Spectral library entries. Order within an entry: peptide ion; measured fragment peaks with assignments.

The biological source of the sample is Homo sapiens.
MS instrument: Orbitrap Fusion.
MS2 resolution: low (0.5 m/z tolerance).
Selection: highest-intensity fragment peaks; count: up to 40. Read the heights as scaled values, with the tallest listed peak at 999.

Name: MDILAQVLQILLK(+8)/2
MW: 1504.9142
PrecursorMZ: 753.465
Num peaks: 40
137.11 155 y1-H2O
155.11 199 y1
185.11 139
199.19 200
200.10 136
201.09 220
219.07 129 a2
227.17 181
229.14 139 b2-H2O
242.12 154
247.09 999 b2
268.19 213 y2
299.20 128
313.19 133
341.22 170
342.14 194 b3-H2O
355.20 186
360.12 811 b3
361.15 138 b3 M+1
381.29 227 y3
412.22 138
413.24 133
431.18 181
473.19 134 b4
494.36 256 y4
540.32 126
622.46 200 y5
653.42 188
735.50 442 y6
736.49 153 y6 M+1
766.43 174
834.58 381 y7
835.62 131 y7 M+1
945.59 166 y8-NH3
962.60 427 y8
963.62 213 y8 M+1
1033.65 796 y9
1034.61 418 y9 M+1
1146.78 335 y10
1147.72 198 y10 M+1
Conf.: very strong, 99%

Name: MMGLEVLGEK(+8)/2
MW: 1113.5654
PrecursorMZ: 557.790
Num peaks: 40
120.08 78
137.02 124 y1-H2O
141.99 262
143.09 103
155.07 124 y1
171.07 145
187.08 999
188.02 79
190.04 157
235.08 611 a2
236.03 51
263.04 153 b2
300.10 249
302.11 49 b3-H2O
320.10 164 b3
340.22 48
341.20 396 y3
342.19 87
371.21 56
399.20 180
400.20 45
431.17 69
453.41 48
454.24 326 y4
455.28 109 y4 M+1
473.24 70
497.43 51
512.27 60
540.22 45
553.30 189 y5
554.25 53 y5 M+1
664.48 46 y6-H2O
682.34 198 y6
683.37 90 y6 M+1
795.50 78 y7
851.74 60
852.45 717 y8
853.42 375 y8 M+1
983.48 250 y9
984.51 143 y9 M+1
Conf.: very strong, 99%

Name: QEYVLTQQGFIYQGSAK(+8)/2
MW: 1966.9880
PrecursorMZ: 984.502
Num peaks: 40
212.07 215
213.11 198
230.14 419 a2
235.11 317
240.13 360 b2-H2O
258.13 784 b2
370.23 466 y4
403.15 450 b3-H2O
404.17 562 b3-NH3
421.19 964 b3
422.14 220 b3 M+1
474.24 225
475.16 338
481.26 257 y5-NH3
498.30 419 y5
502.26 445 b4-H2O
503.20 432
520.21 252 b4
632.91 245
643.21 221 y6-H2O
661.30 999 y6
662.30 218 y6 M+1
774.40 406 y7
966.52 233
975.76 258 p-H2O++
978.47 829 y9
979.44 323 y9 M+1
1089.53 343
1106.52 456 y10
1216.58 199 y11-H2O
1217.54 390
1234.58 301 y11
1242.59 198
1243.58 206
1252.61 287
1253.59 258
1335.60 931 y12
1336.65 527 y12 M+1
1448.67 631 y13
1449.64 380 y13 M+1
Conf.: very strong, 99%

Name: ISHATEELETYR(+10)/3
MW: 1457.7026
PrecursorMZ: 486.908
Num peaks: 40
129.09 395
136.03 454 imm(Y)
137.12 376
155.11 305
157.10 421
185.10 525 y1
199.21 530
209.10 300
215.13 175
223.18 151
225.14 173 y3++
227.17 185
243.13 150
251.13 218
254.21 188
285.19 169
322.22 451
330.17 176 y2-H2O
338.20 177 b3
348.21 170 y2
394.89 999
430.40 298
432.25 251 y3-NH3 or b8-H2O++
449.25 576 y3
538.35 583
539.38 185
560.28 338
578.31 647 y4
579.29 147 y4 M+1
591.43 153
618.38 382
639.43 147 b6
651.45 474
652.48 200
691.39 206 y5
747.38 873
768.35 243 b7
788.49 272
789.48 255
860.45 225
Conf.: very strong, 99%

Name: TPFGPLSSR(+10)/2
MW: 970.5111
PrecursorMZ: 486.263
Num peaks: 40
102.09 90
104.13 75
110.07 77
120.15 439 imm(F)
129.15 264
130.13 85
137.11 105
143.10 111
155.06 98
171.08 403 a2
183.19 138
185.13 217 y1
186.10 85
187.13 83
199.14 186 b2
201.13 89
217.16 336
221.15 112
245.11 125
284.16 81
285.16 172 y5++
302.18 91
328.17 85 b3-H2O
357.28 122
359.20 127 y3
435.69 252 y8++
436.32 97
472.30 87 y4
569.36 380 y5
570.36 78 y5 M+1
608.36 75 y6-H2O
625.47 78
626.36 999 y6
627.31 257 y6 M+1
772.43 80
773.44 825 y7
774.44 310 y7 M+1
838.47 120
839.47 111
870.48 90 y8
Conf.: very strong, 99%